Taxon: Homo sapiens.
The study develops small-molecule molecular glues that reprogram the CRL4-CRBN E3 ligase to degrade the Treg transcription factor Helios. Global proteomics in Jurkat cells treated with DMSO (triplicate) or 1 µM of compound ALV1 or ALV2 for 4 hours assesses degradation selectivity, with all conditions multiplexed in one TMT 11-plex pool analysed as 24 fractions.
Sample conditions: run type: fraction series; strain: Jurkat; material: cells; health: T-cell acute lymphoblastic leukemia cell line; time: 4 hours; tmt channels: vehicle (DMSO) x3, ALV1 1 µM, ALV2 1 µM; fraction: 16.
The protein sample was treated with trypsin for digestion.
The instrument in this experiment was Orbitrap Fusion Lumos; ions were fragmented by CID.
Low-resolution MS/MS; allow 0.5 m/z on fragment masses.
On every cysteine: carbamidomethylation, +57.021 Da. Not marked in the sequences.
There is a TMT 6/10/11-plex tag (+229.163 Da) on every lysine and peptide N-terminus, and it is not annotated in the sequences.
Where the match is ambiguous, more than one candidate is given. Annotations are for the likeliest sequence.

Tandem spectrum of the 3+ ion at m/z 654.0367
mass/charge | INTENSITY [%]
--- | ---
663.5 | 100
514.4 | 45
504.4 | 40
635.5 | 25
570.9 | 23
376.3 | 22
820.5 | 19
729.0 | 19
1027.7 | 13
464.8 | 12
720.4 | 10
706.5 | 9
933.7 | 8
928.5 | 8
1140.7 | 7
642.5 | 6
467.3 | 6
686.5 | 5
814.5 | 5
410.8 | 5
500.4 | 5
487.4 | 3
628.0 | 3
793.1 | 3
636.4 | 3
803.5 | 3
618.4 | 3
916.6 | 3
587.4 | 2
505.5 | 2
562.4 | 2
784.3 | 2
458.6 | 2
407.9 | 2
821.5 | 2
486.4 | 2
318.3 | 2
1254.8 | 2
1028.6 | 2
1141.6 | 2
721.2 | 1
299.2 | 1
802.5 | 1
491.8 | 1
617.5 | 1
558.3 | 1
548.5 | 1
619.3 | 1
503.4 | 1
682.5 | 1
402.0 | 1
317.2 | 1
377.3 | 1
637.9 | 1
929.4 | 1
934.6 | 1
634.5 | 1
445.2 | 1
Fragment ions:
  376.3 y1
  377.3 y1 isotope
  410.8 y5++
  464.8 b6++
  467.3 y6++
  487.4 y2-NH3
  504.4 y2
  514.4 b7++
  570.9 b8++
  587.4 b3
  628.0 b9++
  635.5 y3
  636.4 y3 isotope
  663.5 b10++
  686.5 b4
  706.5 y4
  729.0 b11++
  793.1 b12++
  803.5 y5-NH3
  814.5 b5
  820.5 y5
  821.5 y5 isotope
  916.6 y6-NH3
  928.5 b6
  929.4 b6 isotope
  933.7 y6
  934.6 y6 isotope
  1027.7 b7
  1028.6 b7 isotope
  1140.7 b8
  1141.6 b8 isotope
  1254.8 b9
Peptide candidates: {"VEEVQNVINAMQK": "99%"}
PTMs: only the fixed ones
Elemental formula: C79[13C]8H148N20[15N]2O26S
Calculated monoisotopic mass: 1959.0865 Da
Matched intensity: 87%
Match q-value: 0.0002
Neutral mass: 1959.088 Da
Order not fixed by the main ion series: V1-E3